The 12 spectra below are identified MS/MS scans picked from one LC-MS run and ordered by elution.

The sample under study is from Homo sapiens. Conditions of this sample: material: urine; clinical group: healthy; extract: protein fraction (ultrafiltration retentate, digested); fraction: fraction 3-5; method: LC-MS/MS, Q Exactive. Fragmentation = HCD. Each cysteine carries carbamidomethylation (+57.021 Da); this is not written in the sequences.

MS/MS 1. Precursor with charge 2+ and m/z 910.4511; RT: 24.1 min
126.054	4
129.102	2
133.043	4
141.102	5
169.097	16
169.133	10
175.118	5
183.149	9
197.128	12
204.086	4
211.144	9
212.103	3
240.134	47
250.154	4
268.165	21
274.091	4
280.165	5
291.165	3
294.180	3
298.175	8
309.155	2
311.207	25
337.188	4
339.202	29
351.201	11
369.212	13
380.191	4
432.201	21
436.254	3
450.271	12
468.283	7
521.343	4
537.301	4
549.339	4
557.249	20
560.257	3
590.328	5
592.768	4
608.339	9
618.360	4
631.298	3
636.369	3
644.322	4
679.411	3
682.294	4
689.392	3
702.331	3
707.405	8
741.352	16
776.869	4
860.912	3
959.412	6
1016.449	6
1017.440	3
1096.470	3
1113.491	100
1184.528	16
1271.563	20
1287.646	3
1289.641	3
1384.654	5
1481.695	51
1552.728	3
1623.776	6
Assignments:
| m/z | ion |
|---|---|
| 175.118 | y1+ +R |
| 432.201 | y3+ +PC |
| 560.257 | y4+ +Q |
| 631.298 | y5+ +A |
| 702.331 | y6+ +A |
| 959.412 | y8+ +PC |
| 1016.449 | y9+ +G |
| 1113.491 | y10+ +P |
| 557.249 | y10++ |
| 1184.528 | y11+ +A |
| 592.768 | y11++ |
| 1271.563 | y12+ +S |
| 1384.654 | y13+ +L |
| 1481.695 | y14+ +P |
| 741.352 | y14++ |
| 1552.728 | y15+ +A |
| 776.869 | y15++ |
| 1623.776 | y16+ +A |
| 860.912 | y17++ +P |
| 197.128 | b2+ +VP |
| 268.165 | b3+ +A |
| 339.202 | b4+ +A |
| 436.254 | b5+ +P |
| 549.339 | b6+ +L |
| 636.369 | b7+ +S |
| 707.405 | b8+ +A |
| 1096.470 | y10-NH3+ |
| 250.154 | b3-H2O+ |
| 618.360 | b7-H2O+ |
| 689.392 | b8-H2O+ |
| 169.133 | a2+ |
| 311.207 | a4+ |
| 521.343 | a6+ |
| 679.411 | a8+ |
| 141.102 | PA-CO internal |
| 169.097 | PA internal |
| 183.149 | PL-CO internal |
| 211.144 | PL internal |
| 240.134 | PAA internal |
| 280.165 | PLS-H2O internal |
| 298.175 | PLS internal |
| 337.188 | PAAP internal |
| 369.212 | APLS internal |
| 450.271 | PAAPL internal |
| 537.301 | PAAPLS internal |
| 133.043 | imm. C(cam) |
Best hit: VPAAPLSAPGPCAAQPCR (prob. 0.99)
Precursor mass error: +0.4 ppm

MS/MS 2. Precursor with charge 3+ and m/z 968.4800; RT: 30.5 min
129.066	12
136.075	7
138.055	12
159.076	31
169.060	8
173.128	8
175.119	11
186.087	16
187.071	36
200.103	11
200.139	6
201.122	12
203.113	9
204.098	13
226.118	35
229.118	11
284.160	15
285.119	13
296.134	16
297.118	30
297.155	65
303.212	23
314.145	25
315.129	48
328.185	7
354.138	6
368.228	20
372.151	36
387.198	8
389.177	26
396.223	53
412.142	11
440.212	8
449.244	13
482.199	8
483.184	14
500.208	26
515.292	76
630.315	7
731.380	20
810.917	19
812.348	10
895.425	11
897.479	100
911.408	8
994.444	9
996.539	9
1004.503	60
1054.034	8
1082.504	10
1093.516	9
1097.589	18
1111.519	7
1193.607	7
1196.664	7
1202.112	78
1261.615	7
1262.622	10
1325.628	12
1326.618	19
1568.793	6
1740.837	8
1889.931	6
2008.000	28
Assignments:
| m/z | ion |
|---|---|
| 303.212 | y2+ +RK |
| 515.292 | y4+ +PD |
| 630.315 | y5+ +D |
| 897.479 | y8+ +PGL |
| 449.244 | y8++ |
| 996.539 | y9+ +V |
| 1097.589 | y10+ +T |
| 1196.664 | y11+ +V |
| 1568.793 | y14+ +ENE |
| 1740.837 | y16+ +GD |
| 2008.000 | y19+ +PVA |
| 1004.503 | y19++ |
| 1054.034 | y20++ +V |
| 1202.112 | y23++ +PQA |
| 187.071 | b2+ +DA |
| 315.129 | b3+ +Q |
| 372.151 | b4+ +G |
| 500.208 | b5+ +Q |
| 895.425 | b9+ |
| 1193.607 | y23-NH3++ |
| 169.060 | b2-H2O+ |
| 297.118 | b3-H2O+ |
| 354.138 | b4-H2O+ |
| 482.199 | b5-H2O+ |
| 483.184 | b5-NH3+ |
| 159.076 | a2+ |
| 129.066 | AG internal |
| 173.128 | VT-CO internal |
| 186.087 | QG internal |
| 200.103 | AQ internal |
| 201.122 | VT internal |
| 226.118 | QP internal |
| 229.118 | EV internal |
| 297.155 | PQA internal |
| 314.145 | QGQ internal |
| 396.223 | PQAV internal |
| 440.212 | PVAGD internal |
Best hit: DAQGQPQAVPVAGDENEVTVPGLDPDRK at M+1 (prob. 0.90)

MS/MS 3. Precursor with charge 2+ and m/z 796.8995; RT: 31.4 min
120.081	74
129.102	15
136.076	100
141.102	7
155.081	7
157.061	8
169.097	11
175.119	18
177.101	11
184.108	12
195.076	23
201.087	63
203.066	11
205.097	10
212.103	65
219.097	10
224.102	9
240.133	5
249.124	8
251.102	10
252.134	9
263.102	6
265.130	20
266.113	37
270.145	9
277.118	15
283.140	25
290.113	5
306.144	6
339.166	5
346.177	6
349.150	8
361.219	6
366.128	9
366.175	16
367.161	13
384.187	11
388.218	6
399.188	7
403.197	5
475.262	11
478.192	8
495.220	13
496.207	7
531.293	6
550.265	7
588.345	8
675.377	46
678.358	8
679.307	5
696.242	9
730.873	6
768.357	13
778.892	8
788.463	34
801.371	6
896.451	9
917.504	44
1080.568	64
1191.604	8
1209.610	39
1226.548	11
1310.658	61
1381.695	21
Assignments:
| m/z | ion |
|---|---|
| 175.119 | y1+ +R |
| 361.219 | y3+ +SV |
| 475.262 | y4+ +N |
| 588.345 | y5+ +L |
| 675.377 | y6+ +S |
| 788.463 | y7+ +I |
| 917.504 | y8+ +E |
| 1080.568 | y9+ +Y |
| 1209.610 | y10+ +E |
| 1310.658 | y11+ +T |
| 1381.695 | y12+ +A |
| 212.103 | b2+ +NP |
| 283.140 | b3+ +A |
| 384.187 | b4+ +T |
| 1191.604 | y10-H2O+ |
| 730.873 | y13-H2O++ |
| 195.076 | b2-NH3+ |
| 265.130 | b3-H2O+ |
| 266.113 | b3-NH3+ |
| 366.175 | b4-H2O+ |
| 367.161 | b4-NH3+ |
| 495.220 | b5-H2O+ |
| 496.207 | b5-NH3+ |
| 184.108 | a2+ |
| 141.102 | PA-CO internal |
| 169.097 | PA internal |
| 252.134 | PAT-H2O internal |
| 270.145 | PAT internal |
| 399.188 | PATE internal |
| 136.076 | imm. Y |
Best hit: NPATEYEISLNSVR (prob. 0.99)
Precursor mass error: +0.2 ppm

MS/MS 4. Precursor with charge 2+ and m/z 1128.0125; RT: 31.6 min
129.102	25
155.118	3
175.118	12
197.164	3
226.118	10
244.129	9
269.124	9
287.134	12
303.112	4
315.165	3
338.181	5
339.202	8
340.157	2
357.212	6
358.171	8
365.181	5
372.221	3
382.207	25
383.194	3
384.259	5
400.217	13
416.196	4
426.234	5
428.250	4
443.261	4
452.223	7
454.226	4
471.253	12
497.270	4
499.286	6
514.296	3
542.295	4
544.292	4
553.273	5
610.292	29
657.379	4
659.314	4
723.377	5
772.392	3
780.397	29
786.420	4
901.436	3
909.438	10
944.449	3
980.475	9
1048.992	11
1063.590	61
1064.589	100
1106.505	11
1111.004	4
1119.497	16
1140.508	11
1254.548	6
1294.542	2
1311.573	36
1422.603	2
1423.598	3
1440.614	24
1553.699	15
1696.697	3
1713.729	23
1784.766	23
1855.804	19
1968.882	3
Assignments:
| m/z | ion |
|---|---|
| 175.118 | y1+ +R |
| 338.181 | y2+ +Y |
| 452.223 | y3+ +N |
| 553.273 | y4+ +T |
| 610.292 | y5+ +G |
| 723.377 | y6+ +L |
| 780.397 | y7+ +G |
| 909.438 | y8+ +E |
| 980.475 | y9+ +A |
| 1140.508 | y10+ +C |
| 1254.548 | y11+ +N |
| 1311.573 | y12+ +G |
| 1440.614 | y13+ +E |
| 1553.699 | y14+ +L |
| 1713.729 | y15+ +C |
| 1784.766 | y16+ +A |
| 1855.804 | y17+ +A |
| 1968.882 | y18+ +L |
| 1048.992 | y19++ +K |
| 287.134 | b2+ +(carb)-DK |
| 400.217 | b3+ +L |
| 471.253 | b4+ +A |
| 542.295 | b5+ +A |
| 944.449 | b8+ +CLE |
| 1294.542 | y12-NH3+ |
| 1422.603 | y13-H2O+ |
| 1423.598 | y13-NH3+ |
| 1696.697 | y15-NH3+ |
| 269.124 | b2-H2O+ |
| 382.207 | b3-H2O+ |
| 383.194 | b3-NH3+ |
| 454.226 | b4-NH3+ |
| 372.221 | a3+ |
| 443.261 | a4+ |
| 514.296 | a5+ |
| 1119.497 | precursor-NH3++ |
| 303.112 | AAC internal |
| 384.259 | KLAA internal |
| 416.196 | LAAC internal |
Best hit: (carb)-DKLAACLEGNCAEGLGTNYR (prob. 0.99)
Precursor mass error: -0.1 ppm

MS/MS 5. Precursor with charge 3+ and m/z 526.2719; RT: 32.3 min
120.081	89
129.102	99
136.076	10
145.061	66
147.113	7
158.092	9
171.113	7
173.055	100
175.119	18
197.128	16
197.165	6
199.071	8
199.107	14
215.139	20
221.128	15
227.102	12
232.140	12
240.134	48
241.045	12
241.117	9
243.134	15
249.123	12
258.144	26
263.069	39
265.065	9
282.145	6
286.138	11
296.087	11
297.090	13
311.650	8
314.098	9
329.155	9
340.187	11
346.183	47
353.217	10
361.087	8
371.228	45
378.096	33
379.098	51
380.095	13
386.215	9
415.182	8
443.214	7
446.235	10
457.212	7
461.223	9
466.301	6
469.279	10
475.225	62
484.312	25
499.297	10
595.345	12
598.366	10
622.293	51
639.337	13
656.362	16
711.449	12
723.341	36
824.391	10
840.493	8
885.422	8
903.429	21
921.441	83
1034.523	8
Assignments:
| m/z | ion |
|---|---|
| 175.119 | y1+ +R |
| 232.140 | y2+ +G |
| 346.183 | y3+ +N |
| 475.225 | y4+ +E |
| 622.293 | y5+ +F |
| 311.650 | y5++ |
| 723.341 | y6+ +T |
| 824.391 | y7+ +T |
| 921.441 | y8+ +P |
| 461.223 | y8++ |
| 1034.523 | y9+ +I |
| 173.055 | b1+ +(carb)-E |
| 286.138 | b2+ +I |
| 415.182 | b3+ +E |
| 656.362 | b5+ +KI |
| 158.092 | y1-NH3+ |
| 329.155 | y3-NH3+ |
| 457.212 | y4-H2O+ |
| 903.429 | y8-H2O+ |
| 639.337 | b5-NH3+ |
| 145.061 | a1+ |
| 258.144 | a2+ |
| 171.113 | PT-CO internal |
| 199.107 | PT internal |
| 215.139 | IE-CO internal |
| 221.128 | TF-CO internal |
| 243.134 | IE internal |
| 249.123 | TF internal |
| 353.217 | IEK-H2O internal |
| 371.228 | IEK internal |
| 484.312 | IEKI internal |
| 120.081 | imm. F |
Best hit: (carb)-EIEKIPTTFENGR (prob. 0.99)
Precursor mass error: +2.9 ppm

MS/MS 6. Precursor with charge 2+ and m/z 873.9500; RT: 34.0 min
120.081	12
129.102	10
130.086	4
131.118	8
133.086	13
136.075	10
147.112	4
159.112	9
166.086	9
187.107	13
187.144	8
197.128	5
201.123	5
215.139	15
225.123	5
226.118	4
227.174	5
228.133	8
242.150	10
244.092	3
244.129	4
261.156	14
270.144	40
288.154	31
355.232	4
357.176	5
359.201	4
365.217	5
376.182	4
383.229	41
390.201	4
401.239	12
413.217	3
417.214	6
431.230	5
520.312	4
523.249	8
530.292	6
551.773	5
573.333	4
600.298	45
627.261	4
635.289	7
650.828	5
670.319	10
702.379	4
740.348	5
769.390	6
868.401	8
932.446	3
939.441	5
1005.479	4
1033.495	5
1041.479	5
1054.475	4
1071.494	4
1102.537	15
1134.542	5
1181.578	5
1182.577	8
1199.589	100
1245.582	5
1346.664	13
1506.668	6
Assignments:
| m/z | ion |
|---|---|
| 147.112 | y1+ +K |
| 261.156 | y2+ +N |
| 573.333 | y5+ +LQA |
| 702.379 | y6+ +E |
| 1005.479 | y9+ +SSE |
| 1102.537 | y10+ +P |
| 551.773 | y10++ |
| 1199.589 | y11+ +P |
| 600.298 | y11++ |
| 1346.664 | y12+ +F |
| 187.107 | b2+ +SV |
| 288.154 | b3+ +T |
| 401.239 | b4+ +L |
| 129.102 | y1-H2O+ |
| 130.086 | y1-NH3+ |
| 244.129 | y2-NH3+ |
| 1181.578 | y11-H2O+ |
| 1182.577 | y11-NH3+ |
| 270.144 | b3-H2O+ |
| 383.229 | b4-H2O+ |
| 530.292 | b5-H2O+ |
| 159.112 | a2+ |
| 187.144 | TL-CO internal |
| 197.128 | TL-H2O internal |
| 201.123 | VT internal |
| 215.139 | TL internal |
| 242.150 | LQ internal |
| 627.261 | PPSSEE internal |
| 120.081 | imm. F |
Best hit: SVTLFPPSSEELQANK (prob. 0.99)
Precursor mass error: +1.1 ppm

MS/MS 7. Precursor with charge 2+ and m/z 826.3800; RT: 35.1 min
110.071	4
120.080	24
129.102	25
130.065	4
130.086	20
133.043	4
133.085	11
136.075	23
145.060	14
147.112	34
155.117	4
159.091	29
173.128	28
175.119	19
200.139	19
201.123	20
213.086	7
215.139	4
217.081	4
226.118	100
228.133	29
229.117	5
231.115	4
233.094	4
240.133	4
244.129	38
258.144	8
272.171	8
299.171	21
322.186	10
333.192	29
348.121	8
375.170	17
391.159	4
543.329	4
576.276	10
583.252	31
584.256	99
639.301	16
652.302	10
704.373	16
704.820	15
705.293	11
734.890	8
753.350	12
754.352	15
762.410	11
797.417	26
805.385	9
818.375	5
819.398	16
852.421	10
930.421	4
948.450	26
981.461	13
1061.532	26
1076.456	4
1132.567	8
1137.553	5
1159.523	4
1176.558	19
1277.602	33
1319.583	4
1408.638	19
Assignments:
| m/z | ion |
|---|---|
| 147.112 | y1+ +K |
| 333.192 | y2+ +W |
| 576.276 | y4+ +NE |
| 704.373 | y5+ +K |
| 819.398 | y6+ +D |
| 948.450 | y7+ +E |
| 1061.532 | y8+ +L |
| 1176.558 | y9+ +D |
| 1277.602 | y10+ +T |
| 639.301 | y10++ |
| 1408.638 | y11+ +M |
| 704.820 | y11++ |
| 754.352 | y12++ +V |
| 145.060 | b1+ +(carb)-T |
| 244.129 | b2+ +V |
| 375.170 | b3+ +M |
| 1319.583 | b11+ |
| 129.102 | y1-H2O+ |
| 130.086 | y1-NH3+ |
| 930.421 | y7-H2O+ |
| 1159.523 | y9-NH3+ |
| 226.118 | b2-H2O+ |
| 201.123 | DL-CO internal |
| 217.081 | TD internal |
| 229.117 | DL internal |
| 231.115 | VM internal |
| 233.094 | MT internal |
| 348.121 | MTD internal |
| 159.091 | imm. W |
Best hit: (carb)-TVMTDLEDKNEWK (prob. 0.90)
Precursor mass error: -6.3 ppm

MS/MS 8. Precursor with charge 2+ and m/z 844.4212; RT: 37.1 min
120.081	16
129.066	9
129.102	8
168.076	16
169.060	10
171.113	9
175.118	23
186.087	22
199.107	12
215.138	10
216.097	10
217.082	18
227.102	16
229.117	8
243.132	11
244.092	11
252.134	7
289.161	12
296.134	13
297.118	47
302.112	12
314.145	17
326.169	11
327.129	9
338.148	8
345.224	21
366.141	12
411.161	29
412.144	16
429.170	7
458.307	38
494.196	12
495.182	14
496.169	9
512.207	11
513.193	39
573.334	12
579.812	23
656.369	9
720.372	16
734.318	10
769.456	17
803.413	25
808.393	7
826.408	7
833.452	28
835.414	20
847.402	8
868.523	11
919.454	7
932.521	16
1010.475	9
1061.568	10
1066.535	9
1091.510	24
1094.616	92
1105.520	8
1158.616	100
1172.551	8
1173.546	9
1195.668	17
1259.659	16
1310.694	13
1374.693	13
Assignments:
| m/z | ion |
|---|---|
| 175.118 | y1+ +R |
| 345.224 | y3+ +GL |
| 458.307 | y4+ +I |
| 573.334 | y5+ +D |
| 720.372 | y6+ +M(ox) |
| 833.452 | y7+ +L |
| 932.521 | y8+ +V |
| 1061.568 | y9+ +E |
| 1158.616 | y10+ +P |
| 579.812 | y10++ |
| 1259.659 | y11+ +T |
| 1374.693 | y12+ +D |
| 186.087 | b2+ +QG |
| 314.145 | b3+ +Q |
| 429.170 | b4+ +D |
| 656.369 | y6-CH4SO+ |
| 769.456 | y7-CH4SO+ |
| 868.523 | y8-CH4SO+ |
| 1094.616 | y10-CH4SO+ |
| 1195.668 | y11-CH4SO+ |
| 1310.694 | y12-CH4SO+ |
| 168.076 | b2-H2O+ |
| 169.060 | b2-NH3+ |
| 296.134 | b3-H2O+ |
| 297.118 | b3-NH3+ |
| 411.161 | b4-H2O+ |
| 412.144 | b4-NH3+ |
| 512.207 | b5-H2O+ |
| 513.193 | b5-NH3+ |
| 835.414 | precursor-H2O++ |
| 171.113 | IG internal |
| 199.107 | TP internal |
| 216.097 | QD-CO internal |
| 217.082 | DT internal |
| 227.102 | PE internal |
| 229.117 | EV internal |
| 244.092 | QD internal |
| 326.169 | PEV internal |
Best hit: QGQDTPEVLM(ox)DIGLR (prob. 0.99)
Precursor mass error: +1.9 ppm

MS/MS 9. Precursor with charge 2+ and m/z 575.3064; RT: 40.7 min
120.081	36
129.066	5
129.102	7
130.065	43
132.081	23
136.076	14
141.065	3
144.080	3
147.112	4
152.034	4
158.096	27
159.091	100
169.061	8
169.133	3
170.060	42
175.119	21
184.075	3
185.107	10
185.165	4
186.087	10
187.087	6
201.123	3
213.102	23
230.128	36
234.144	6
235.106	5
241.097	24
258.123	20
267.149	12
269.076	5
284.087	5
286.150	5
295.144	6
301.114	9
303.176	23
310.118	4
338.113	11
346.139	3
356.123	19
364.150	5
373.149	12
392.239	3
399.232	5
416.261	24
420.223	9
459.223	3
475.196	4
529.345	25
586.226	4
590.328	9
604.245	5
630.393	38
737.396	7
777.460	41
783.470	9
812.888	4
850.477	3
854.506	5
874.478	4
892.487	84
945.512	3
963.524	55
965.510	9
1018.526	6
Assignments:
| m/z | ion |
|---|---|
| 175.119 | y1+ +R |
| 303.176 | y3+ +GA |
| 416.261 | y4+ +L |
| 529.345 | y5+ +L |
| 630.393 | y6+ +T |
| 777.460 | y7+ +F |
| 892.487 | y8+ +D |
| 963.524 | y9+ +A |
| 258.123 | b2+ +WA |
| 373.149 | b3+ +D |
| 286.150 | y3-NH3+ |
| 399.232 | y4-NH3+ |
| 874.478 | y8-H2O+ |
| 945.512 | y9-H2O+ |
| 230.128 | a2+ |
| 129.066 | GA internal |
| 346.139 | DFT-H2O internal |
| 364.150 | DFT internal |
| 120.081 | imm. F |
| 159.091 | imm. W |
Best hit: WADFTLLGAR (prob. 0.99)
Precursor mass error: +0.4 ppm

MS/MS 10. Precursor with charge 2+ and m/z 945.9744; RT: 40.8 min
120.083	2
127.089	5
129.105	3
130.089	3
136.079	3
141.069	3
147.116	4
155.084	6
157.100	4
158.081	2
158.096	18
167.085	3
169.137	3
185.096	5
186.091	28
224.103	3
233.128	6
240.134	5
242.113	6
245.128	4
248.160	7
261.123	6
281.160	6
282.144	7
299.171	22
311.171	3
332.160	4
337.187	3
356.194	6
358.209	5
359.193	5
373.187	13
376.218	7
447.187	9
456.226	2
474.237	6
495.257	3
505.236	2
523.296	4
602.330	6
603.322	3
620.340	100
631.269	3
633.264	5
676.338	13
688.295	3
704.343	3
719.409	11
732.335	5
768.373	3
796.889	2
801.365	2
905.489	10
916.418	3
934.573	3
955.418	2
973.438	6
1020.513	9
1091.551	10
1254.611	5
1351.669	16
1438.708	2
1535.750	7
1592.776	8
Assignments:
| m/z | ion |
|---|---|
| 147.116 | y1+ +K |
| 248.160 | y2+ +T |
| 376.218 | y3+ +Q |
| 620.340 | y5+ +PF |
| 719.409 | y6+ +V |
| 905.489 | y7+ +W |
| 1020.513 | y8+ +D |
| 1091.551 | y9+ +A |
| 1254.611 | y10+ +Y |
| 1351.669 | y11+ +P |
| 676.338 | y11++ |
| 1438.708 | y12+ +S |
| 1535.750 | y13+ +P |
| 768.373 | y13++ |
| 1592.776 | y14+ +G |
| 796.889 | y14++ |
| 299.171 | b3+ +NAL |
| 356.194 | b4+ +G |
| 358.209 | y3-H2O+ |
| 359.193 | y3-NH3+ |
| 602.330 | y5-H2O+ |
| 281.160 | b3-H2O+ |
| 282.144 | b3-NH3+ |
| 224.103 | GPS-H2O internal |
| 233.128 | PY-CO internal |
| 242.113 | GPS internal |
| 245.128 | PF internal |
| 261.123 | PY internal |
| 332.160 | PYA internal |
| 373.187 | PFQ internal |
| 447.187 | PYAD internal |
| 474.237 | PFQT internal |
| 631.269 | PSPYAD internal |
| 633.264 | PYADW internal |
| 732.335 | PYADWV internal |
| 120.083 | imm. F |
Best hit: NALGPSPYADWVPFQTK (prob. 0.99)
Precursor mass error: +1.6 ppm

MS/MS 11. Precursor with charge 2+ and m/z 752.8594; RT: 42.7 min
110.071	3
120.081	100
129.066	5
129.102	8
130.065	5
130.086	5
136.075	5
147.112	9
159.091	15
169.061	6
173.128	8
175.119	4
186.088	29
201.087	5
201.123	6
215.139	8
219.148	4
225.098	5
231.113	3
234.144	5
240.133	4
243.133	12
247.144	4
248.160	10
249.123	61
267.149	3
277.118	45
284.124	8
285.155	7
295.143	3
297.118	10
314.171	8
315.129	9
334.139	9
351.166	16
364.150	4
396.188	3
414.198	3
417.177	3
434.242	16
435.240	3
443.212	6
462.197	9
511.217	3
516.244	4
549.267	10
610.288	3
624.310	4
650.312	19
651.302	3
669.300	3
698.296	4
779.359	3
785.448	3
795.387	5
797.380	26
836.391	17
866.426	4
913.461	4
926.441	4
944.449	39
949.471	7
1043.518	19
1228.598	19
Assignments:
| m/z | ion |
|---|---|
| 147.112 | y1+ +K |
| 248.160 | y2+ +T |
| 434.242 | y3+ +W |
| 549.267 | y4+ +D |
| 650.312 | y5+ +T |
| 797.380 | y6+ +F |
| 944.449 | y7+ +F |
| 1043.518 | y8+ +V |
| 1228.598 | y10+ +GQ |
| 277.118 | b2+ +FE |
| 334.139 | b3+ +G |
| 462.197 | b4+ +Q |
| 129.102 | y1-H2O+ |
| 130.086 | y1-NH3+ |
| 926.441 | y7-H2O+ |
| 249.123 | a2+ |
| 186.088 | GQ internal |
| 219.148 | VF-CO internal |
| 247.144 | VF internal |
| 267.149 | FF-CO internal |
| 285.155 | GQV internal |
| 295.143 | FF internal |
| 297.118 | EGQ-H2O internal |
| 315.129 | EGQ internal |
| 364.150 | FTD internal |
| 396.188 | FFT internal |
| 414.198 | EGQV internal |
| 511.217 | FFTD internal |
| 120.081 | imm. F |
| 159.091 | imm. W |
Best hit: FEGQVFFTDWTK (prob. 0.99)
Precursor mass error: +0.5 ppm

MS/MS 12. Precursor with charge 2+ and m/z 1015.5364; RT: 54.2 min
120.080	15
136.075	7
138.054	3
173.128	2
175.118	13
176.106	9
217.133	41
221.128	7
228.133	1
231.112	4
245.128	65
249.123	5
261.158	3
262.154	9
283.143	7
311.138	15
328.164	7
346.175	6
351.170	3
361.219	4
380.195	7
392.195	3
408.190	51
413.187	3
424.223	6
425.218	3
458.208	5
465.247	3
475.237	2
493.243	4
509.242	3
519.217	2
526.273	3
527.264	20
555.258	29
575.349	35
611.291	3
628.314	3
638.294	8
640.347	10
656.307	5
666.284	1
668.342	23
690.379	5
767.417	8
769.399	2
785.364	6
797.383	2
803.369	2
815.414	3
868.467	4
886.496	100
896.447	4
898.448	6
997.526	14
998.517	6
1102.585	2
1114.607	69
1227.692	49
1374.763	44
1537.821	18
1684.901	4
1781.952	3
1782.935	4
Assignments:
| m/z | ion |
|---|---|
| 175.118 | y1+ +R |
| 361.219 | y3+ +SV |
| 575.349 | y5+ +TL |
| 690.379 | y6+ +D |
| 886.496 | y8+ +PV |
| 1114.607 | y10+ +VE |
| 1227.692 | y11+ +L |
| 1374.763 | y12+ +F |
| 1537.821 | y13+ +Y |
| 1684.901 | y14+ +F |
| 1781.952 | y15+ +P |
| 249.123 | b2+ +FT |
| 346.175 | b3+ +P |
| 493.243 | b4+ +F |
| 656.307 | b5+ +Y |
| 803.369 | b6+ +F |
| 998.517 | y9-NH3+ |
| 231.112 | b2-H2O+ |
| 328.164 | b3-H2O+ |
| 475.237 | b4-H2O+ |
| 638.294 | b5-H2O+ |
| 785.364 | b6-H2O+ |
| 898.448 | b7-H2O+ |
| 221.128 | a2+ |
| 465.247 | a4+ |
| 628.314 | a5+ |
| 217.133 | PF-CO internal |
| 245.128 | PF internal |
| 261.158 | FL internal |
| 283.143 | FY-CO internal |
| 311.138 | FY internal |
| 408.190 | PFY internal |
| 424.223 | YFL internal |
| 458.208 | FYF internal |
| 509.242 | TPFY internal |
| 555.258 | PFYF internal |
| 668.342 | PFYFL internal |
| 120.080 | imm. F |
| 136.075 | imm. Y |
Best hit: FTPFYFLVEPVDTLSVR (prob. 0.99)
Precursor mass error: +1.1 ppm